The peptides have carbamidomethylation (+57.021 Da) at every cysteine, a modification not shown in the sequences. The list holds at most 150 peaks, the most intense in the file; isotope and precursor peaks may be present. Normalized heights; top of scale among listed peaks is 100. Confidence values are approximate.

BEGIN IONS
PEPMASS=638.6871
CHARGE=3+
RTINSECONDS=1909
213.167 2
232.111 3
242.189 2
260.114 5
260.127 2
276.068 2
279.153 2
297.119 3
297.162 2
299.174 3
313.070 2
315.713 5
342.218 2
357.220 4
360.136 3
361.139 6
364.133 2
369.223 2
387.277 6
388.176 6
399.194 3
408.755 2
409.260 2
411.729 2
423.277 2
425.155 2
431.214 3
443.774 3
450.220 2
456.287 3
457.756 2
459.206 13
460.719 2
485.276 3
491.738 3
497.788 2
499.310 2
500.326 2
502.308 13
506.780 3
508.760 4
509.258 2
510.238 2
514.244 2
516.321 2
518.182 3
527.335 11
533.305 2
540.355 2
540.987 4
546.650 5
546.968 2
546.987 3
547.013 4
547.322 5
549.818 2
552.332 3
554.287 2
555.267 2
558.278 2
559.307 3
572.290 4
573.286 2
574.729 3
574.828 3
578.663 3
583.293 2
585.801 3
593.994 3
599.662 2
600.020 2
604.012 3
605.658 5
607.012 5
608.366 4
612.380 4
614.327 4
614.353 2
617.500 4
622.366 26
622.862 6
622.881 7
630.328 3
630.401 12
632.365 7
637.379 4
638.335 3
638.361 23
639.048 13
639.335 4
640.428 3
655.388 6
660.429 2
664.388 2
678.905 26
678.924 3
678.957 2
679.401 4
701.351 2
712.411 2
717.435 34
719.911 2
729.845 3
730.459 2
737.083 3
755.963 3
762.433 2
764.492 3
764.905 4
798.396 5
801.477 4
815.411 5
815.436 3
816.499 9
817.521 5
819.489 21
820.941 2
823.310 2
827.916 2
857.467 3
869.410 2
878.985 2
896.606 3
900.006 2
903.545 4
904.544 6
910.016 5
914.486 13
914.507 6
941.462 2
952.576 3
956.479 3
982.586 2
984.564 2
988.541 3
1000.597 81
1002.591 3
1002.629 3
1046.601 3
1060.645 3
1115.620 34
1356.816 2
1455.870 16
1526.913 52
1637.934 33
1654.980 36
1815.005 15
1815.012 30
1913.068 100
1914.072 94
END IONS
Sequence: VCQAVLKDPSVSKDVLR
Conf.: 99%
PTMs: only the fixed ones; Elemental formula: C82H144N24O26S; Error: -0.5 ppm; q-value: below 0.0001; Species: Arabidopsis thaliana
Assigned peaks:
232.111	a_2
242.189	int(LK)
260.114	b_2
299.174	int(QAV)
357.220	int(LKD)
360.136	int(CQA)
387.277	y_3
399.194	int(DPSV)
408.755	y_7++
409.260	y_7++ M+1
431.214	a_4
456.287	int(VLKD)
459.206	b_4
485.276	y_4-NH3
502.308	y_4
552.332	y_15+++
558.278	b_5
622.366	y_11++
622.862	y_11++ M+1
630.401	y_5
678.905	y_12++
679.401	y_12++ M+1
717.435	y_6
816.499	y_7
903.545	y_8
914.486	b_8
982.586	y_9-H2O
1000.597	y_9
1115.620	y_10
1356.816	y_12
1455.870	y_13
1526.913	y_14
1637.934	y_15-NH3
1654.980	y_15
1815.005	y_16
1914.072	precursor

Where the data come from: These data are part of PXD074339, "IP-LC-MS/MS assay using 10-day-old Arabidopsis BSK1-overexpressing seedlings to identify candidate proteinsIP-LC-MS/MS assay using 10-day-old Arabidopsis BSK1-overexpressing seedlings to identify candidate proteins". organism=Arabidopsis thaliana. Sample conditions: material: seedlings; time: 10 days; extract: anti-GFP immunoprecipitation. The protease here was trypsin. Spectra were recorded on timsTOF Pro using CID fragmentation.